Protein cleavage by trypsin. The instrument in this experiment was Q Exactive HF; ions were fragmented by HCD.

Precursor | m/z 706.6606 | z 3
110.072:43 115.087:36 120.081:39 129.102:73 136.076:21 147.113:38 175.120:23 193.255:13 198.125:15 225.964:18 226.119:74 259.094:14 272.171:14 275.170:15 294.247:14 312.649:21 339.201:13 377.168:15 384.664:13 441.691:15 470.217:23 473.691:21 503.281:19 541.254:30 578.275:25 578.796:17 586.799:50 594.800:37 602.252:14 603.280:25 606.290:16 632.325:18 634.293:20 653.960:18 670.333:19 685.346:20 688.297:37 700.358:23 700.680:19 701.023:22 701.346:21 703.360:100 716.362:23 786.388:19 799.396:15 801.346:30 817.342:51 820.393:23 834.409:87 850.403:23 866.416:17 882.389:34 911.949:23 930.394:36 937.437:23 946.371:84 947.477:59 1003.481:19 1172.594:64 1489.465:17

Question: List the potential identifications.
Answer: GGHFAAM(ox)EEPQLMAEDIQK (confident)

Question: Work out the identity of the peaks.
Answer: 703.36: y_6+ | 834.41: y_7+ | 946.37: b_9+ | 226.12: int(PQ) | 129.10: y_1-H2O+ | 1172.59: y_10+ | 947.48: y_8+ | 817.34: b_8+ | 586.80: y_10++ | 110.07: imm. H | 120.08: imm. F | 147.11: y_1+ | 688.30: b_7+ | 541.25: b_6+ | 470.22: b_5+ | 473.69: b_9++ | 685.35: y_6-H2O+ | 503.28: y_4+ | 632.33: y_5+ | 198.13: int(PQ-CO) | 275.17: y_2+ | 259.09: int(EE) | 339.20: int(PQL)

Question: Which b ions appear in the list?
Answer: b5, b6, b7, b8 and b9.